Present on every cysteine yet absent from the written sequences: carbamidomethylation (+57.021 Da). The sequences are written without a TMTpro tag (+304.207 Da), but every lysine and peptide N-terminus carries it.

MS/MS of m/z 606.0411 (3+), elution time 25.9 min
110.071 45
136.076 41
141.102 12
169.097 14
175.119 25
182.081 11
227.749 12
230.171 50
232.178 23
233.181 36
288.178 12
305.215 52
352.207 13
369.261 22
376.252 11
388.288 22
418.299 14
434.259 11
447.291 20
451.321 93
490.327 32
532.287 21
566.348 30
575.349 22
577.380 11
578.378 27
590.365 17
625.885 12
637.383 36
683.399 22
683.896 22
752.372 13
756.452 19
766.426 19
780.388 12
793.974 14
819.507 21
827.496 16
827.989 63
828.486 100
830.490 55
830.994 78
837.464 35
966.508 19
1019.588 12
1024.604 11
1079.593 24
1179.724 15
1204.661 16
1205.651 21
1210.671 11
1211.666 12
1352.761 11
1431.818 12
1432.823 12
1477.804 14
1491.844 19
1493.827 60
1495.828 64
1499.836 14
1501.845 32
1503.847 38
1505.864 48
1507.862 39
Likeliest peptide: KLEAEADK
Estimated confidence: secure, 99%
Next best: nothing close
Modified residues: only the fixed ones; Chemical formula: C62[13C]21H141N13[15N]6O24; Cleavages seen: 7 of 7; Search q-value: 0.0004; Protein: Metalloendopeptidase OMA1, mitochondrial (OMA1, Q96E52); Protein's organism: Homo sapiens; Precursor neutral mass: 1815.101 Da
Fragment annotation: y1 = 451.321, y2 = 566.348, y3 = 637.383, y4 = 766.426, y5 = 837.464, y6 = 966.508, y7 = 1079.593, b1^2+ = 369.261, b3^2+ = 490.327, b5 = 1179.724, b5^2+ = 590.365, b6^2+ = 625.885, b7^2+ = 683.399, cleaved tag = 305.215, b7^2+ isotope = 683.896

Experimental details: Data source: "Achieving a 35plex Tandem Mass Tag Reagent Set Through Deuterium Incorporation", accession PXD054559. Derived from Homo sapiens. Recorded for this sample: material: cells. Protein cleavage by trypsin. Precursor fragmentation: HCD.